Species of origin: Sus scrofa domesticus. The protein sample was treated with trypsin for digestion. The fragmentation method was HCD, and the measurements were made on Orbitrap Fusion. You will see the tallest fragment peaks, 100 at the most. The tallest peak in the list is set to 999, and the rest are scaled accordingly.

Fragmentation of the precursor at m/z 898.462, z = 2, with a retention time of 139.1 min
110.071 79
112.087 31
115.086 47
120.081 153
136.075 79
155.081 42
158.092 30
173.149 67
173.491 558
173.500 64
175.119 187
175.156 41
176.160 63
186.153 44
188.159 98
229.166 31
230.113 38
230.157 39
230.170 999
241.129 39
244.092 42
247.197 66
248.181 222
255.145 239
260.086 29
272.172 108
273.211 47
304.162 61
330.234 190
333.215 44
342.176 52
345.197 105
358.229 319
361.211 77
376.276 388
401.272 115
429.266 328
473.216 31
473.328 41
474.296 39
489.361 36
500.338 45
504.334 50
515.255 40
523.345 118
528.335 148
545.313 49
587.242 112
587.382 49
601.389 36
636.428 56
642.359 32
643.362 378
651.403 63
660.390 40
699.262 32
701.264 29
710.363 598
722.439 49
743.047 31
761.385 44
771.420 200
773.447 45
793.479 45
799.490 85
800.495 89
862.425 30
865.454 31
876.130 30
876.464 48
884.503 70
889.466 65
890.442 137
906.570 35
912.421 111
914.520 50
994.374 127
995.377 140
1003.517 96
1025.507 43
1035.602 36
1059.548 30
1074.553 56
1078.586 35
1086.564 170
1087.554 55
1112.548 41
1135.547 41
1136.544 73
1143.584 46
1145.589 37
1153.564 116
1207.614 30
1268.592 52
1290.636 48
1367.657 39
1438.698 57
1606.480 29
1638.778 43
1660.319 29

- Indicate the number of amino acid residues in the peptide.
  14 residues.

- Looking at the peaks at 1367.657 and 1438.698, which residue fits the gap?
  The residue mass of alanine (A) is 71.037, which matches the gap of 71.041.

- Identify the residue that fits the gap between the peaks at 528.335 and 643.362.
  The spacing of 115.027 matches aspartate (D), whose residue mass is 115.027.

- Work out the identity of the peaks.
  {"y1 +R": 175.119, "y2 +P": 272.172, "y6": 710.363, "y8 +SN[Deamidated]": 912.421, "y9 +I": 1025.507, "y10 +Q": 1153.564, "y11 +D": 1268.592, "y12 +V": 1367.657, "y13 +A": 1438.698, "b1 +[TMT6plex]-Q": 358.229, "b2 +A": 429.266, "b3 +V": 528.335, "b4 +D": 643.362, "b5 +Q": 771.420, "b6 +I": 884.503, "b8 +SN[Deamidated]": 1086.564, "b9 +G": 1143.584, "y1-NH3": 158.092, "y2-NH3": 255.145, "y3-NH3": 342.176, "y10-H2O": 1135.547, "y10-NH3": 1136.544, "a1": 330.234, "a2": 401.272, "a3": 500.338, "internal DQ": 244.092, "internal SN[Deamidated]G": 260.086, "imm(R-NH3)": 112.087, "imm(F)": 120.081, "cleaved tag": 230.170}

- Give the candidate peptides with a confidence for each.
  [TMT6plex]-QAVDQISN[Deamidated]GFFSPR
Conf.: 0.99